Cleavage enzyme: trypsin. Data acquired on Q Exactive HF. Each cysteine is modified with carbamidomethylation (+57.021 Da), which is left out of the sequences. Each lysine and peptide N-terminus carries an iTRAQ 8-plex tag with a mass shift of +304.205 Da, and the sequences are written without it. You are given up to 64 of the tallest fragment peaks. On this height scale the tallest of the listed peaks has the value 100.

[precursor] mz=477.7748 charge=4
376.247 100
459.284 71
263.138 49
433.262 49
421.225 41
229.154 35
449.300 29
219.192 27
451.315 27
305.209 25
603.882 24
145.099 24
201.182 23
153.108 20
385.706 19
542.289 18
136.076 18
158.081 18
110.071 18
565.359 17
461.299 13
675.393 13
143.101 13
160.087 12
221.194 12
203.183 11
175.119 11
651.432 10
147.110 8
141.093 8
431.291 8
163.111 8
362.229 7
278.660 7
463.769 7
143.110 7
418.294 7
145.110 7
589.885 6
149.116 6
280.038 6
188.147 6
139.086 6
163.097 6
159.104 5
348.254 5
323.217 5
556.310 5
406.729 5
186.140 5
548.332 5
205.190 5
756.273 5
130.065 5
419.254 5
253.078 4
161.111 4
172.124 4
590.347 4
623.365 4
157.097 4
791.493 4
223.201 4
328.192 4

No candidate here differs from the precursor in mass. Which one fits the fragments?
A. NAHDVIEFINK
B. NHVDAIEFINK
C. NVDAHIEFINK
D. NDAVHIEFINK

Which one? B, NHVDAIEFINK. Matching b and y ions: 5 for A, 9 for B, 5 for C and 5 for D.

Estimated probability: 0.99
Peak annotations:
y1 +K 451.32
y2 +N 565.36
b1 +N 419.25
b2 +H 556.31
b2++ 278.66
b3++ +V 328.19
b4++ +D 385.71
b5++ +A 421.23
b7++ +IE 542.29
y2-NH3 548.33
imm(H) 110.07
cleaved tag 305.21